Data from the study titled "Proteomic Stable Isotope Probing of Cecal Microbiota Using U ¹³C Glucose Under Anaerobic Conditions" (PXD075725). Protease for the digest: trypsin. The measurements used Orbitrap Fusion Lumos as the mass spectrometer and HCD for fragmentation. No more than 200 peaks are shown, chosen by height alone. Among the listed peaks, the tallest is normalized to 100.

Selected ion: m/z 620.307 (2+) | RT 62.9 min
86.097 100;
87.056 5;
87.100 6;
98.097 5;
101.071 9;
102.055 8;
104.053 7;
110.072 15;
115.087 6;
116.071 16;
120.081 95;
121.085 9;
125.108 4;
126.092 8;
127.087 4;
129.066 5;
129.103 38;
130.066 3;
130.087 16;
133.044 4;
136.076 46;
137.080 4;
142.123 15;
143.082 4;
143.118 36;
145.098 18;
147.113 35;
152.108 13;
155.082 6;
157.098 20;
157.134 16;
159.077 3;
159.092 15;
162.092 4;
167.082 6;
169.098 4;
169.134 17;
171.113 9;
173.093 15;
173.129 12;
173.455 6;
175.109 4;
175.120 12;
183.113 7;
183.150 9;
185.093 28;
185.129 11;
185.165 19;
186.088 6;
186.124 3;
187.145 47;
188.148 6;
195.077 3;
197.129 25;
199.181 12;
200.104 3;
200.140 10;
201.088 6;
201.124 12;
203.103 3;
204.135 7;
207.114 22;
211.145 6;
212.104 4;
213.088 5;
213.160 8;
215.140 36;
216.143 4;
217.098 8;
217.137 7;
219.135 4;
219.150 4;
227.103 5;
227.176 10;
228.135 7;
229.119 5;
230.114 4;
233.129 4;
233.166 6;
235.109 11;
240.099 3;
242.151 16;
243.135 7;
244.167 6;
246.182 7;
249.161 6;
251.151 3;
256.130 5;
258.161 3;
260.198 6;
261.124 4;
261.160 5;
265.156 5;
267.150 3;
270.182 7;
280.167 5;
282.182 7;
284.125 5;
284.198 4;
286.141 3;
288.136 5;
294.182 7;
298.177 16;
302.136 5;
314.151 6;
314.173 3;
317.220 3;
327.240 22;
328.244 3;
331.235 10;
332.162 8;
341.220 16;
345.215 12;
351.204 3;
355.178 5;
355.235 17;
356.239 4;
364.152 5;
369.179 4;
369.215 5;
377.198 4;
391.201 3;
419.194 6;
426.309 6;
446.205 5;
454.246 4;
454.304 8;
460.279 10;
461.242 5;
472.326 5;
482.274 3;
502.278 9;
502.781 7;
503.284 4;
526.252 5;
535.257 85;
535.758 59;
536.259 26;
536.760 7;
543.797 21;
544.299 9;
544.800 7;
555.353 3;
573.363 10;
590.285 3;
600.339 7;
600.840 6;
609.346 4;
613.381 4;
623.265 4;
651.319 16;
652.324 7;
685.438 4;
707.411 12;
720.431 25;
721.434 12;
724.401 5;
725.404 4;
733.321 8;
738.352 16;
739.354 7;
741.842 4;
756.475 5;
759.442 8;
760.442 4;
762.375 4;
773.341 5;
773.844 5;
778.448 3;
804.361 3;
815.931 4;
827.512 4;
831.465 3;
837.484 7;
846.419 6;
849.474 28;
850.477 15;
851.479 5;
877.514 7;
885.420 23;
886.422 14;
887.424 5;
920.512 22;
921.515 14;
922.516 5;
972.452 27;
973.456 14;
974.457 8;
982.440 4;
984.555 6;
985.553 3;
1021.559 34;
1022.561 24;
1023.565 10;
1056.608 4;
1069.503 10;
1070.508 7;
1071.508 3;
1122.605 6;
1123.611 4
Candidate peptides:
#1 GLPSFSPEMFK (firm, 99%)
Calculated monoisotopic mass: 1238.6005 Da
Cleavages seen: 7 of 10
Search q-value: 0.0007
Measured neutral mass: 1238.599 Da
Order not fixed by the main ion series: G1-L2, P7-M9
Peak identities:
86.097 immonium L/I
120.081 immonium F
535.257 y9++
535.758 y9++ M+1
129.103 y1-H2O+
143.118 a2+
147.113 y1+
972.452 y8+
536.259 y4-H2O+
885.420 y7+
651.319 y5+
298.177 internal LPS
130.087 y1-NH3+
738.352 y6+
973.456 y8+ M+1
886.422 y7+ M+1
1069.503 y9+
171.113 b2+
121.085 immonium F M+1
102.055 immonium E
332.162 internal PSF
974.457 y8+ M+2
739.354 y6+ M+1
294.182 y2+
104.053 immonium M
1070.508 y9+ M+1
652.324 y5+ M+1
314.151 internal PSF-H2O
87.100 immonium L/I M+1
419.194 internal PSFS
280.167 internal LPS-H2O
526.252 y9-H2O++
887.424 y7+ M+2
1071.508 y9+ M+2